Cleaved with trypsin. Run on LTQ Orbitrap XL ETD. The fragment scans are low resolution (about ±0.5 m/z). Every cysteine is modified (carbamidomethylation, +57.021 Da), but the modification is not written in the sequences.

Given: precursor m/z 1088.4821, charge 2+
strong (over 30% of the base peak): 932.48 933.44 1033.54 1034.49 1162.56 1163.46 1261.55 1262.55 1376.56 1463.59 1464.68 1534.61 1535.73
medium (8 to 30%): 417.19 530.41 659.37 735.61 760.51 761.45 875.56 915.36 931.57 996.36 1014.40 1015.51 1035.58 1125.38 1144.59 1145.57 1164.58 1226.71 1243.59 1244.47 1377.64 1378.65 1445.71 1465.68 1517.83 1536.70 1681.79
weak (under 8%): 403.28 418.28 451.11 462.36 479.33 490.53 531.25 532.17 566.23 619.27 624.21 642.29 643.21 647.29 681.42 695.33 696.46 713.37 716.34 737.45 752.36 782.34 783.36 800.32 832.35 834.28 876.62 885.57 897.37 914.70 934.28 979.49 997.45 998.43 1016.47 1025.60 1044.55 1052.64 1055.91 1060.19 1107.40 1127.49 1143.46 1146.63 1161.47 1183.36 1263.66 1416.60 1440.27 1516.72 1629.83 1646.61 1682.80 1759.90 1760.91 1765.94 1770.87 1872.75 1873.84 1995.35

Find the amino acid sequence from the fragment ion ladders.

Given a precursor m/z of 1088.4821 and a charge of 2+, the neutral mass equals 2174.950 Da.

Stepping through the y ions from the C-terminus, beginning from water plus a proton (19.018):
y 417.19: +398.17 = residues not identified by this step
y 530.41: +113.22 = L/I
y 659.37: +128.96 = E
y 760.51: +101.14 = T
y 875.56: +115.05 = D
y 932.48: +56.92 = G
y 1033.54: +101.06 = T
y 1162.56: +129.02 = E
y 1261.55: +98.99 = V
y 1376.56: +115.01 = D
y 1463.59: +87.03 = S
y 1534.61: +71.02 = A
y 1681.79: +147.18 = F
Difference between MH+ and the last y ion: 494.17 = residues not identified by this step

The b-ion series, read from the N-terminus, with a start of 1.007 (one proton):
b 713.37: +712.36 = residues not identified by this step
b 800.32: +86.95 = S
b 915.36: +115.04 = D
b 1014.40: +99.04 = V
b 1143.46: +129.06 = E
b 1416.60: +273.14 = a gap consistent with C(+57.02) + L/I, or S + W
b 1646.61: +230.01 = a gap consistent with D + D, or E + T, or M + V
b 1759.90: +113.29 = L/I
b 1872.75: +112.85 = L/I
From the end of the b ladder to the whole peptide (MH+, less water): 285.20 = a gap consistent with E + R, or V + W

The steps fix <494.17>FASDVETGDTELL<285.20>, where a mass stands for residues that they leave open. Leu and Ile weigh the same, so both are written L.

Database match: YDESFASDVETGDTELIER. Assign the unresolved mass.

YDES accounts for the 494.17 gap (calc. 494.165).
ER accounts for the 285.20 gap (calc. 285.144).
The whole peptide comes to 2174.949 Da, against 2174.950 measured.

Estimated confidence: 0.99
Interpreted peaks: 1162.56 y10; 1033.54 y9; 932.48 y8; 1463.59 y13; 1163.46 y10 13C; 1261.55 y11; 1534.61 y14; 1376.56 y12; 1262.55 y11 13C; 1535.73 y14 13C; 933.44 y8 13C; 1034.49 y9 13C; 1464.68 y13 13C; 1144.59 y10-H2O; 1377.64 y12 13C; 760.51 y6; 1445.71 y13-H2O; 875.56 y7; 996.36 b9-H2O; 1681.79 y15; 761.45 y6 13C; 1014.40 b9; 1243.59 y11-H2O; 659.37 y5; 1517.83 b14 or y14-NH3; 417.19 y3; 1125.38 b10-H2O; 1015.51 b9 13C; 530.41 y4; 915.36 b8; 1145.57 y10-H2O 13C; 997.45 b9-H2O 13C; 1759.90 b16; 1682.80 y15 13C; 876.62 y7 13C; 1516.72 y14-H2O; 782.34 b7-H2O; 1143.46 b10; 1416.60 b13; 713.37 b6; 624.21 b5-H2O; 897.37 b8-H2O; 1872.75 b17; 695.33 b6-H2O; 1646.61 b15; 1760.91 b16 13C; 800.32 b7